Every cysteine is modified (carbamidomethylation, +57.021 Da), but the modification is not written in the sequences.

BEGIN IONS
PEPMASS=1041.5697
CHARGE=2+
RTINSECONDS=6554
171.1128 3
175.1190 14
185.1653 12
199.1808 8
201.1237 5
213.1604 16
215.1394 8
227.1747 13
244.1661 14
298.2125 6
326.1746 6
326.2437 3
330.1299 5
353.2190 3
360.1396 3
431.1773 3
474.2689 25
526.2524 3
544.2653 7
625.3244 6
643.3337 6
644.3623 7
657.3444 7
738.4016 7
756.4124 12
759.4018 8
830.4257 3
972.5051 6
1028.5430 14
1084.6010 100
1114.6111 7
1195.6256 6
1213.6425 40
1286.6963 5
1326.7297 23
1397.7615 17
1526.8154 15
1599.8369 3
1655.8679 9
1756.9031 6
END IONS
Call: LVLTEEALEPTLEGILADR (99%)
Modifications: none; Error: -0.4 ppm; From protein: Non-ribosomal peptide synthase (MXAN_4601, Q1D3K4); Residues: 2314-2332; Protein's organism: Myxococcus xanthus
What each peak is: y10 (1084.6010), y11 (1213.6425), y4 (474.2689), y12 (1326.7297), y13 (1397.7615), b2 (213.1604), y14 (1526.8154), y1 (175.1190), int. IL (227.1747), b7 (756.4124), a2 (185.1653), y15 (1655.8679), int. IL-28 (199.1808), int. LT (215.1394), b7-18 (738.4016), y6 (644.3623), y16 (1756.9031), int. ILA (298.2125), y11-18 (1195.6256), int. EEA (330.1299), int. TEE (360.1396), int. TEEA (431.1773), int. GI (171.1128), b3 (326.2437)

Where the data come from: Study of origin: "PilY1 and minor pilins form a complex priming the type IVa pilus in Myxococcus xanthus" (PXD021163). Organism: Myxococcus xanthus DK 1622. Recorded for this sample: strain: DK1622 derivative. Protease for the digest: trypsin. The mass spectrometer was Q Exactive.